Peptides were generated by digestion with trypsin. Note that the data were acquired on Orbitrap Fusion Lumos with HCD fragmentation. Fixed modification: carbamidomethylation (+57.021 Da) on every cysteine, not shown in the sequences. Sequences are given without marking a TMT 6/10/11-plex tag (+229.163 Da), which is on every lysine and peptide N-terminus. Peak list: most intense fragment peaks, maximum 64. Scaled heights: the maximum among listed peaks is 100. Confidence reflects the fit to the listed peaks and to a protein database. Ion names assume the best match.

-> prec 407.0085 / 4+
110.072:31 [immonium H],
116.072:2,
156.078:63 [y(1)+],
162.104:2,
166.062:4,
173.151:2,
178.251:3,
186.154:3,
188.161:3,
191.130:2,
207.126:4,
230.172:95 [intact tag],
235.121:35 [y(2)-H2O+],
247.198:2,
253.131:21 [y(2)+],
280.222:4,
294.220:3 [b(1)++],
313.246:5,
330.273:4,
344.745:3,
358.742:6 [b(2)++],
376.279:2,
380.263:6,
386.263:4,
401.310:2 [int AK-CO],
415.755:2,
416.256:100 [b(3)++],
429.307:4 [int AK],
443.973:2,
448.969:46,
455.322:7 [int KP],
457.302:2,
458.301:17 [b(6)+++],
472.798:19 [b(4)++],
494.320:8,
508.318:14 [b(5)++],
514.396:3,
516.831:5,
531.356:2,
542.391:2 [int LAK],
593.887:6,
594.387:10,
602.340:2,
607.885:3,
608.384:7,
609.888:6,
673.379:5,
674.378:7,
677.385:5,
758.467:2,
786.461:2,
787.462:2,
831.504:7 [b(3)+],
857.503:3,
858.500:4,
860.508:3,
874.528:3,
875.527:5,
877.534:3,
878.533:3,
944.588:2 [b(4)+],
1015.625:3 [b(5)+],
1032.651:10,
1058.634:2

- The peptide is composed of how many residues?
  Number of residues: 8.

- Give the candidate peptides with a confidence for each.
  KEDLAKPH, very strong

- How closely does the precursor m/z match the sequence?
  Since the calculated m/z is 407.0052, the error works out to +8.1 ppm.

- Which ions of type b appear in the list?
  b1, b2, b3, b4, b5 and b6.

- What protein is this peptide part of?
  DNA binding domain protein, excisionase family (Dhaf_4561, B8FWR4), residues 293 to 300.